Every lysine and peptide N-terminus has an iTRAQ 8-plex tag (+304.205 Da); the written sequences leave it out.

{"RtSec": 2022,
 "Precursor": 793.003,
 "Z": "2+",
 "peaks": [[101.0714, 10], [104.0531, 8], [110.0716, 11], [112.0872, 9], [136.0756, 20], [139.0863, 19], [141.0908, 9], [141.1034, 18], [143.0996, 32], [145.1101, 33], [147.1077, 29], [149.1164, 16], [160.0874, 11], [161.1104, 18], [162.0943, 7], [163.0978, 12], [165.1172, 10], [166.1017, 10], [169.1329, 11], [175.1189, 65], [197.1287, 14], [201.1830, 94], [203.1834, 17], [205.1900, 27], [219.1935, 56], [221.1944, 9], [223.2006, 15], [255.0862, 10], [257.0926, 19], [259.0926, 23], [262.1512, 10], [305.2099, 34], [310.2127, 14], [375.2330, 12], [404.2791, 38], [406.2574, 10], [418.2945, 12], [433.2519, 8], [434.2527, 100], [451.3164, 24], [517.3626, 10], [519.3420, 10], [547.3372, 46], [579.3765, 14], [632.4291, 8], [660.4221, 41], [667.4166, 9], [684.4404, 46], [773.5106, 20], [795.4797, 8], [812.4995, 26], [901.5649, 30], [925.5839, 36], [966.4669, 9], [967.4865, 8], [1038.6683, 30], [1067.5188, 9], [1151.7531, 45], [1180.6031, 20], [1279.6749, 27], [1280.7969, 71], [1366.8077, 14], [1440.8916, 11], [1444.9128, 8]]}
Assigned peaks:
ion	m/z
y1	175.1189
y2	262.1512
y3	375.2330
y6	684.4404
y7	812.4995
y8	925.5839
y9	1038.6683
y10	1151.7531
b1	434.2527
b2	547.3372
b3	660.4221
b4	773.5106
b5	901.5649
y6-NH3	667.4166
y7-NH3	795.4797
a1	406.2574
a2	519.3420
a3	632.4291
PVI internal	310.2127
Q immonium	101.0714
R-NH3 immonium	112.0872
tag ion	305.2099
What it could be:
* ELLLQPVIISR (confidence 0.99)
PTMs: only the fixed ones
Organism: Acanthochromis polyacanthus

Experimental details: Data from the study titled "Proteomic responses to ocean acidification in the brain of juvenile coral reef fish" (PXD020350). The analysed material came from Acanthochromis polyacanthus. Whole brain proteins from AllPrep flow-through, acetone precipitated, urea lysis, trypsin digestion, Sep-Pak desalting, iTRAQ 8-plex labelling of pooled samples, SCX fractionation into 15 fractions, nanoLC-MS/MS on Q Exactive HF, positive mode, top-10 HCD, three technical replicates. Conditions of this sample: material: whole brain; time: juvenile, 5 weeks old; extract: protein, tryptic peptides, SCX fractionated; mixed channels: control and elevated CO2 (short-term, long-term, inter-generational) for sensitive and tolerant parental phenotypes. Proteins were cut into peptides with trypsin. The peptides were measured on Q Exactive HF.